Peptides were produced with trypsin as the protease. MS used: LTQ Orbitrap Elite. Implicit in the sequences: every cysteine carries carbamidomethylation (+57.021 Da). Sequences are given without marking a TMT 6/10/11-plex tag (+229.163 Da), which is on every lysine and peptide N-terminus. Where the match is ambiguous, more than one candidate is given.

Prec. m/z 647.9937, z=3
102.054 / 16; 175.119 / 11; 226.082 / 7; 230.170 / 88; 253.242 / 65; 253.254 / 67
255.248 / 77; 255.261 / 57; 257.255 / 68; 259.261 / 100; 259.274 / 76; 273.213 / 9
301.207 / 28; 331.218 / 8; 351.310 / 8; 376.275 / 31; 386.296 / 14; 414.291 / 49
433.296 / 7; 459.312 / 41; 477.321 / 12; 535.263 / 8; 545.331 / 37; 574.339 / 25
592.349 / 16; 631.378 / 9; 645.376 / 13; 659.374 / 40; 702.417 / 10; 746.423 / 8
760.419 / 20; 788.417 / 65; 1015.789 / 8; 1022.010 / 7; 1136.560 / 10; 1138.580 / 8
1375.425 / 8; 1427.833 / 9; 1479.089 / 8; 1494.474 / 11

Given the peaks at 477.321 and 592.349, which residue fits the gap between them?
A residue mass of 115.027, that of aspartate (D), matches the observed gap of 115.028.

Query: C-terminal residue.
K (lysine).

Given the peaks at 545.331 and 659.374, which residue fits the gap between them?
Gap 114.043: asparagine (N), residue mass 114.043.

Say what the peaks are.
376.275 is y1 +K; 477.321 is y2 +T; 592.349 is y3 +D; 301.207 is b1 +A; 414.291 is b2 +I; 545.331 is b3 +M; 659.374 is b4 +N; 788.417 is b5 +E; 459.312 is y2-18; 574.339 is y3-18; 645.376 is y4-18; 746.423 is y5-18; 273.213 is a1; 386.296 is a2; 631.378 is a4; 760.419 is a5; 102.054 is imm E; 230.170 is tag ion

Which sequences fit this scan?
AIMNEM(+15.99)ENTADTK (0.99)

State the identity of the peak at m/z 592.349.
The ion y3 gives the peak at m/z 592.349; it corresponds to the last 3 residues (DTK), charge 1+.

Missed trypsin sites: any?
No missed cleavages.

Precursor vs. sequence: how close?
By calculation the m/z is 647.9936, which means an error of +0.2 ppm.